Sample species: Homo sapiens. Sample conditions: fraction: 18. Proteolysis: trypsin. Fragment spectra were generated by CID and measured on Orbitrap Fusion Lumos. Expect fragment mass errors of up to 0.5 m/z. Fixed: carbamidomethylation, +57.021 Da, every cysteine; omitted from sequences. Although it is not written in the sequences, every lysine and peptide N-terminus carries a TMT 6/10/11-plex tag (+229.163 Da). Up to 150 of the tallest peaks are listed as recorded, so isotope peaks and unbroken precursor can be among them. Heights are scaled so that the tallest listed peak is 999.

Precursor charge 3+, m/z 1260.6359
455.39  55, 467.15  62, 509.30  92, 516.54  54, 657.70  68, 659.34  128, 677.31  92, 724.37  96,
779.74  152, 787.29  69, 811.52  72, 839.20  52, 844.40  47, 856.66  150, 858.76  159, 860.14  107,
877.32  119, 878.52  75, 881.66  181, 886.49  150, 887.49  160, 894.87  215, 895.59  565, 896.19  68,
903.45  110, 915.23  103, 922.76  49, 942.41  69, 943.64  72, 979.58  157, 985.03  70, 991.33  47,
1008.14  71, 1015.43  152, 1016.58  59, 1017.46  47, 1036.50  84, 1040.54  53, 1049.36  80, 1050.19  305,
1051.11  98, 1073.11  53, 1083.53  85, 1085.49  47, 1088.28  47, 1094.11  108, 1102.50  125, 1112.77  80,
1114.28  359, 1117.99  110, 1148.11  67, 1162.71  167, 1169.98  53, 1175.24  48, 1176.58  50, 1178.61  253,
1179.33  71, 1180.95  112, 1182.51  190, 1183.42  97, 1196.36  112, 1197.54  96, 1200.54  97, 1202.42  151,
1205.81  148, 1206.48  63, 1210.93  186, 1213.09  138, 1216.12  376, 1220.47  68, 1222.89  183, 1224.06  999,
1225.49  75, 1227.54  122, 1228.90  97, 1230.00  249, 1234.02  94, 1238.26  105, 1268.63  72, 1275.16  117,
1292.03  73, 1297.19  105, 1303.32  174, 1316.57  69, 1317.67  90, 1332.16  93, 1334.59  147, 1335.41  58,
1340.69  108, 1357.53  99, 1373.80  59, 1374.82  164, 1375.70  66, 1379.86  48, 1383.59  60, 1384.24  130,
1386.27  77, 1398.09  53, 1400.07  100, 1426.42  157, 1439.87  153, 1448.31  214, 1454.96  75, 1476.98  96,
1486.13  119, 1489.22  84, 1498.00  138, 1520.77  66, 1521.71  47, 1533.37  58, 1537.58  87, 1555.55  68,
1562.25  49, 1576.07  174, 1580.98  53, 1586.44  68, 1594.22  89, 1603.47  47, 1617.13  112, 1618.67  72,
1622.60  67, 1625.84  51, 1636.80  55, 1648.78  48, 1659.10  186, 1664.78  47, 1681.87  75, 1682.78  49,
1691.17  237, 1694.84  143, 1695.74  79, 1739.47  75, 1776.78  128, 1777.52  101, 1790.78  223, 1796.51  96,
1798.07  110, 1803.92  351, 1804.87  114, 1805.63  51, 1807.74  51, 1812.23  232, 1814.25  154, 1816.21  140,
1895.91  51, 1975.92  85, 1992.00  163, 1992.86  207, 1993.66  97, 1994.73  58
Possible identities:
- GDEQQVESMTPKPVLQEENNQESFIAFAR (confident)
Mods: only the fixed ones; Error: -0.5 ppm; Explained intensity: 21%; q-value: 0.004; From protein: Elongation factor-like GTPase 1 (EFL1, Q7Z2Z2); Residues: 482-510; Observed mass: 3778.886 Da; Order not fixed by the main ion series: G1-Q4, M9-T10, V14-E17, E18-N19, N20-E22, F24-I25, A26-R29
Peak identities: y19^2+ at 1224.06, b17^2+ at 1178.61, b12^2+ at 894.87, y17 iso1 at 1992.86, y10 at 1182.51, b25^2+ at 1659.10, y17 at 1992.00, b7 at 1015.43, b6 at 886.49, b10 at 1334.59, b4 at 659.34, b8 at 1102.50, y10 iso1 at 1183.42, y6 at 724.37, b10-NH3 at 1317.67, y7 at 811.52, b13^2+ at 943.64, b5 at 787.29, b10-H2O at 1316.57, b7 iso1 at 1016.58, b10 iso1 at 1335.41, y18^2+ at 1175.24, b8-NH3 at 1085.49, y14-H2O at 1664.78